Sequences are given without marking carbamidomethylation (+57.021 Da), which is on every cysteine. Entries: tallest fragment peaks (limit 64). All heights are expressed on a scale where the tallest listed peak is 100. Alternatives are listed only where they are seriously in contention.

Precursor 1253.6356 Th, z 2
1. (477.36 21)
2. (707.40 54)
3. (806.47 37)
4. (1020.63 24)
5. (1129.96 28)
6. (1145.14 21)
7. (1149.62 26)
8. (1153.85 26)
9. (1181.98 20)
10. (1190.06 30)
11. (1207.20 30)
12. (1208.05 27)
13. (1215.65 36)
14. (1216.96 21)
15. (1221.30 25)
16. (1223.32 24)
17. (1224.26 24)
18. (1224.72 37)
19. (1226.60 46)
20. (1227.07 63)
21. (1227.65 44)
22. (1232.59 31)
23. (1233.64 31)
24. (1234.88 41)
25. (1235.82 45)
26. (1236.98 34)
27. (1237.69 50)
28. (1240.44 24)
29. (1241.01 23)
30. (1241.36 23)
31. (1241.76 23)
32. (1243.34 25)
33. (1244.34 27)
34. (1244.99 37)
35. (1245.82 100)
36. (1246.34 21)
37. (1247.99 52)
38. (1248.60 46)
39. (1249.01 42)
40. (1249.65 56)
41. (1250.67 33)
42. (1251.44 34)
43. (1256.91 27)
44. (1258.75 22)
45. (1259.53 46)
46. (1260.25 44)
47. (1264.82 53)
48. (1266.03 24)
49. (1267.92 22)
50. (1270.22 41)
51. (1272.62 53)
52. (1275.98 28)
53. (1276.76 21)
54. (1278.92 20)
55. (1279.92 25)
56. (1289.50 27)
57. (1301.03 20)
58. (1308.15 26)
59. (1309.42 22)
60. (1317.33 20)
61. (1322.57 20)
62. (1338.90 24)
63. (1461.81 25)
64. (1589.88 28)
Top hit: ISSSAQTELQNVVETIVTENESK
Confidence: 0.90
Other candidates: n/a
Modifications: none
Cleavages seen: 9 of 22
Stretches of unproven order: I1-S2, S3-L9, N11-V12, T15-I16, T18-E19, N20-K23
Matched peaks:
477.36	y4
707.40	y6
806.47	y7
1020.63	y9
1149.62	y10
1153.85	y21++
1241.76	b12-NH3
1244.99	prec-H2O++
1248.60	y11
1258.75	b12
1461.81	y13
1589.88	y14

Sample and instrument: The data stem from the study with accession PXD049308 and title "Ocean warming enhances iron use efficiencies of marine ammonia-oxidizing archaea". The biological source of the sample is Nitrosopumilus maritimus SCM1. The peptides come from proteins digested with trypsin. Mass spectrometer: Orbitrap Fusion. Expect fragment mass errors of up to 0.5 m/z.